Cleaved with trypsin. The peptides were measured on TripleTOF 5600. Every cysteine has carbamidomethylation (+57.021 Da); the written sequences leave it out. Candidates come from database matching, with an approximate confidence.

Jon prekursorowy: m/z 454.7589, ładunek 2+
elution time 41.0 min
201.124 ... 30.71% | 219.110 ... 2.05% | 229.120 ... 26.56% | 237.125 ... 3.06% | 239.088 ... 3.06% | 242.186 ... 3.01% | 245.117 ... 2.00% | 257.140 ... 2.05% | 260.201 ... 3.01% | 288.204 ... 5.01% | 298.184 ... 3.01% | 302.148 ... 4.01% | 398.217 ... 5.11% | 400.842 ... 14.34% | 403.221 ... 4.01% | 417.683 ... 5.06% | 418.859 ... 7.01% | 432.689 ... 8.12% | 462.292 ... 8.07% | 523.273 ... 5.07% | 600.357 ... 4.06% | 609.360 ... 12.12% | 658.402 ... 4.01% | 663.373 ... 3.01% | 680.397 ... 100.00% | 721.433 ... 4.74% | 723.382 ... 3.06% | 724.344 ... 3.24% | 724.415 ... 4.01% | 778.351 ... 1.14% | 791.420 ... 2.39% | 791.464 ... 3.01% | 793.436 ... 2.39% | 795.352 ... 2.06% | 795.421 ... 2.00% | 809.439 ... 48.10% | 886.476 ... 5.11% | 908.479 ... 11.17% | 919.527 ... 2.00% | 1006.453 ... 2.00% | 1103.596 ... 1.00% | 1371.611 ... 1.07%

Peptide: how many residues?
Peptide length = 8 residues.

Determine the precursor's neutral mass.
In daltons, 907.503, from (m/z − 1.00728) × 2.

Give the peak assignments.
462.292 is y4 | 609.360 is y5 +F | 680.397 is y6 +A | 809.439 is y7 +E | 229.120 is b2 +VE | 242.186 is y2-H2O | 663.373 is y6-NH3 | 201.124 is a2 | 219.110 is internal AF

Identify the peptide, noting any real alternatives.
VEAFTTLK 99%

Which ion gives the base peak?
For m/z 680.397, the assignment is y6: the last 6 residues (AFTTLK), charge 1+.

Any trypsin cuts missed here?
No.